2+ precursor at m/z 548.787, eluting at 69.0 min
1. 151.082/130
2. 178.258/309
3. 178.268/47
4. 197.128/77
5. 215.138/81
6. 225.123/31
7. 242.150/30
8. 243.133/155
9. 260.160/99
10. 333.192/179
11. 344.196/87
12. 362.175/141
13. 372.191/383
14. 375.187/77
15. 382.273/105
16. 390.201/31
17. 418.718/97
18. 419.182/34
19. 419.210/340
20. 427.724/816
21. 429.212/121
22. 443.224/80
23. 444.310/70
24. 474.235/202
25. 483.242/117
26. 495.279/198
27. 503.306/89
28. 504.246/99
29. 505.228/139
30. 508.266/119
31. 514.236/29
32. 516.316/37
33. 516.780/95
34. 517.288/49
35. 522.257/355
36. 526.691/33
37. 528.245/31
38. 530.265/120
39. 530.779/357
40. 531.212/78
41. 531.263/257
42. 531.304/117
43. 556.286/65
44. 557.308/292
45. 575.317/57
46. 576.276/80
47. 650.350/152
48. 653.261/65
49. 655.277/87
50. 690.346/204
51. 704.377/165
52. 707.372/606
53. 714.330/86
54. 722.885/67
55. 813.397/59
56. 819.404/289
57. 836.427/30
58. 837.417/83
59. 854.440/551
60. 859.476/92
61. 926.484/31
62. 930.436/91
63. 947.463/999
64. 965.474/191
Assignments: 260.160 (y2); 375.187 (y3); 522.257 (y4); 650.350 (y5); 707.372 (y6); 854.440 (y7); 427.724 (y7^2); 243.133 (b2); 390.201 (b3); 575.317 (b5); 837.417 (b7); 419.210 (b7^2); 965.474 (b8); 483.242 (b8^2); 242.150 (y2-H2O); 504.246 (y4-H2O); 505.228 (y4-NH3); 690.346 (y6-NH3); 836.427 (y7-H2O); 418.718 (y7-H2O^2); 225.123 (b2-H2O); 372.191 (b3-H2O); 429.212 (b4-H2O); 557.308 (b5-H2O); 704.377 (b6-H2O); 819.404 (b7-H2O); 947.463 (b8-H2O); 474.235 (b8-H2O^2); 215.138 (a2); 333.192 (internal-FGK)
What it could be:
1. ELFGKFDQI 0.99
Modifications: none
Formula: C52H77N11O15
Share of listed intensity explained: 67%
Bond coverage: 7 of 8
Precursor neutral mass: 1095.559 Da

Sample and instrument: Species of origin: Homo sapiens. Experimental condition: material: brain tumor tissue; clinical group: medulloblastoma; extract: HLA class I immunoprecipitation (W6/32). The analysis was done without digesting the sample with a protease. The mass spectrometer used was Orbitrap Fusion Lumos, with CID as the fragmentation method.